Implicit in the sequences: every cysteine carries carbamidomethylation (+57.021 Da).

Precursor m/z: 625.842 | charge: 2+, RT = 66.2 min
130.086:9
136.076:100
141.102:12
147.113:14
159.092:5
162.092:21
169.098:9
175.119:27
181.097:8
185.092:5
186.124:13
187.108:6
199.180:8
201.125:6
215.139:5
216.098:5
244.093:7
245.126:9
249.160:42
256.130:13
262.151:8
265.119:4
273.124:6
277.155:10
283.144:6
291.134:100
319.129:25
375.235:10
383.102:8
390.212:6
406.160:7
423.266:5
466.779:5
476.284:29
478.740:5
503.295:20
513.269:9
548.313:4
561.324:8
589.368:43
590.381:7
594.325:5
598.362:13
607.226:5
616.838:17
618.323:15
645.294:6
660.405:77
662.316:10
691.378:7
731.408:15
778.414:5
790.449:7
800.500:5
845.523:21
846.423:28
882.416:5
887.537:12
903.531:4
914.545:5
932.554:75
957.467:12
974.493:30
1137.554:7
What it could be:
#1 SPYLVSQTSLR - 98%
Mods: none
Theoretical neutral mass: 1249.6667 Da
Matched intensity: 20%
Bonds covered: 7 of 10
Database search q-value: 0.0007
Matched peaks: 175.119 -> y1 | 375.235 -> y3 | 476.284 -> y4 | 691.378 -> y6 | 790.449 -> y7 | 903.531 -> y8 | 185.092 -> b2 | 616.838 -> precursor-H2O 2+ | 136.076 -> imm(Y)

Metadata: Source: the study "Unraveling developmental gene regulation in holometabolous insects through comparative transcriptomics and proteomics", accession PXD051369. In terms of species, the sample is from Bombyx mori. Experimental condition: material: whole animal; time: egg, freshly laid (white); stage: egg. Digestion: trypsin. The mass spectrometer used was Orbitrap Exploris 480, with HCD as the fragmentation method.